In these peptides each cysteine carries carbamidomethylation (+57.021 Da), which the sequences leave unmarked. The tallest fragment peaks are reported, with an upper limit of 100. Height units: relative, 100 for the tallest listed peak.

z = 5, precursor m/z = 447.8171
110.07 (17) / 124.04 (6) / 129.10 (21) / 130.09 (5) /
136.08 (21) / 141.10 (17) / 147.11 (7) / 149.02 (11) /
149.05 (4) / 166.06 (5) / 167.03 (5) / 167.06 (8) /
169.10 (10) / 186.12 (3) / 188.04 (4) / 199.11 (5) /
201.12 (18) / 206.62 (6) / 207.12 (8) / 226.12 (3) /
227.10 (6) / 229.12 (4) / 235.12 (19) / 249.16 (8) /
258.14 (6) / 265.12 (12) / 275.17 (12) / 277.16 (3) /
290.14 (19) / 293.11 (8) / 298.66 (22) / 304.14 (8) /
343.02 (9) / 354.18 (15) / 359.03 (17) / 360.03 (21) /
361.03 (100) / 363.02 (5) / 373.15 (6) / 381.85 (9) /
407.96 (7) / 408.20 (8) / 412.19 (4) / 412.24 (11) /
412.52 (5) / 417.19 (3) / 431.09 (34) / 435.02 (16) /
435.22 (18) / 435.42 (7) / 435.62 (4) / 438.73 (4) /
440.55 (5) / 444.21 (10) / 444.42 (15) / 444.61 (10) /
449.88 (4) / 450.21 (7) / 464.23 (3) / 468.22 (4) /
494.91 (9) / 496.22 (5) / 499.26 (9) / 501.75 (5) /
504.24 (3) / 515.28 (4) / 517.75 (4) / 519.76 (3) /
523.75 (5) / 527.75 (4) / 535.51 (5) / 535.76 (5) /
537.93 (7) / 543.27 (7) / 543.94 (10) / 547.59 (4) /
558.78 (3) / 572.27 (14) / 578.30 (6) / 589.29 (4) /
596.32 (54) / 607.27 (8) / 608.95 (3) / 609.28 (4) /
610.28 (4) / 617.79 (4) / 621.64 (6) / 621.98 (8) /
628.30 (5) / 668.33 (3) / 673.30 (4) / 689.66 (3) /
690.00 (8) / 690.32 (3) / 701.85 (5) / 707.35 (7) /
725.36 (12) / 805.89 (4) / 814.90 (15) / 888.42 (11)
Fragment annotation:
147.11 y1 +K
275.17 y3 +GA
412.24 y4 +H
206.62 y4^2
499.26 y5 +S
596.32 y6 +P
298.66 y6^2
725.36 y7 +E
888.42 y8 +Y
558.78 y10^2 +DL
701.85 y13^2 +TGK
814.90 y15^2 +PE
589.29 y16^3 +H
621.64 y17^3 +P
689.66 y19^3 +GM(+15.99)
169.10 b2 +PA
226.12 b3 +G
373.15 b4 +M(+15.99)
607.27 b6 +PH
304.14 b6^2
417.19 b8^2 +PE
496.22 b10^2 +TG
617.79 b12^2 +KD
412.19 b12^3
449.88 b13^3 +L
504.24 b14^3 +Y
673.30 b19^3
129.10 y1-18
130.09 y1-17
201.12 y2-17
578.30 y6-18
707.35 y7-18
354.18 y7-18^2
805.89 y15-18^2
543.27 b6-64
141.10 a2
435.02 parent-64^5
444.21 parent-18^5
444.42 parent-17^5
186.12 internal-GK
199.11 internal-PE-28
207.12 internal-PH-28
227.10 internal-PE
229.12 internal-DL
235.12 internal-PH
249.16 internal-LY-28
265.12 internal-YE-28
277.16 internal-LY
293.11 internal-YE
450.21 internal-PSHGA
628.30 internal-PETGKD
110.07 imm H
136.08 imm Y
412.52 b12^3 isotope
435.22 parent-64^5 isotope
435.42 parent-64^5 2nd isotope
435.62 parent-64^5 3rd isotope
444.61 parent-17^5 isotope
621.98 y17^3 isotope
690.00 y19^3 isotope
Leading candidate: PAGM(+15.99)PHPETGKDLYEPSHGAK [99%]
Modifications: oxidation on M4; Chemical formula: C97H147N27O32S; Matched intensity: 59%; Organism: Homo sapiens; Order taken from the database: P1-A2, P7-E8, T9-G10

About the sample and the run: This sample is of Homo sapiens origin. Frag. method: HCD.